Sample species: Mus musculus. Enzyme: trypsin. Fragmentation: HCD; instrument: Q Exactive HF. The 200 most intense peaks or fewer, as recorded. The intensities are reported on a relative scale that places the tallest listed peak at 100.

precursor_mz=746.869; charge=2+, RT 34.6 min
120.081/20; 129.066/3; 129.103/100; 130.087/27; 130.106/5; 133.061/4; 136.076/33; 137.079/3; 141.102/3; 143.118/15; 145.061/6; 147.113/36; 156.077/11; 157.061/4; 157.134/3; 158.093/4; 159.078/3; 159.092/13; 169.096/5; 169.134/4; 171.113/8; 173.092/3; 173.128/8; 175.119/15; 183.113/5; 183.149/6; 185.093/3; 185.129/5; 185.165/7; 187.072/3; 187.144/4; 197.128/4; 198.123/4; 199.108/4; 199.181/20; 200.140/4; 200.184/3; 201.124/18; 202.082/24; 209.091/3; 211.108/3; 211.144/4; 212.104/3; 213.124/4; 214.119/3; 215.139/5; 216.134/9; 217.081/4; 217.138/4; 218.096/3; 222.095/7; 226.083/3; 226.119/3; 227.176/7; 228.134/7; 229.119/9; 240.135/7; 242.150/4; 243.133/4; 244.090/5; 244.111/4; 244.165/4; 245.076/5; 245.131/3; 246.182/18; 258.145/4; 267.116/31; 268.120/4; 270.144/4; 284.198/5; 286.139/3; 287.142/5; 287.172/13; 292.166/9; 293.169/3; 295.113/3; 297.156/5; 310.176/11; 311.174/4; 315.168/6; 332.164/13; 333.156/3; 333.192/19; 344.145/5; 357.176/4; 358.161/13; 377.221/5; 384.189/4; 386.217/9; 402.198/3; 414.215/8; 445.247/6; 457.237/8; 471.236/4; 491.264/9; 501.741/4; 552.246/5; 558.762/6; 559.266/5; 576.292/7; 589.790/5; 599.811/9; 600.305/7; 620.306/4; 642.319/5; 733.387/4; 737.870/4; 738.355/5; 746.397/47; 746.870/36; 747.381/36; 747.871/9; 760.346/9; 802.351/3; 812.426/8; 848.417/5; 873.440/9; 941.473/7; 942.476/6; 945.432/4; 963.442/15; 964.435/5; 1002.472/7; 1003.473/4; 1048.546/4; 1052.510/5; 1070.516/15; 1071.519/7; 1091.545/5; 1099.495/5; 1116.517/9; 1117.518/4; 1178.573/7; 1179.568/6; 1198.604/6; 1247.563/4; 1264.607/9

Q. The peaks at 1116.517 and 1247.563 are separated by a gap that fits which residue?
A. The spacing comes out at 131.046. That corresponds to methionine (M), residue mass 131.040.

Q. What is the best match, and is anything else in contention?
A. SGGLSKDDIENMVK (confidence 99%)

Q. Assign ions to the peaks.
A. 129.103: y1-H2O, 130.087: y1-NH3, 130.106: y1-H2O M+1, 145.061: b2, 147.113: y1, 202.082: b3, 228.134: internal GGL, 240.135: internal GLS-H2O, 246.182: y2, 258.145: internal GLS, 287.172: a4, 297.156: b4-H2O, 315.168: b4, 344.145: internal DDI, 357.176: internal IEN, 358.161: internal DIE, 377.221: y3, 384.189: b5-H2O, 402.198: b5, 491.264: y4, 501.741: b10++, 558.762: b11++, 559.266: b11++ M+1, 589.790: y10++, 620.306: y5, 733.387: y6, 737.870: prec-H2O++, 738.355: prec-NH3++, 746.870: prec++, 760.346: b8, 848.417: y7, 945.432: y8-H2O, 963.442: y8, 1002.472: b10, 1003.473: b10 M+1, 1091.545: y9, 1099.495: b11-NH3, 1116.517: b11, 1117.518: b11 M+1, 1178.573: y10, 1179.568: y10 M+1, 1247.563: b12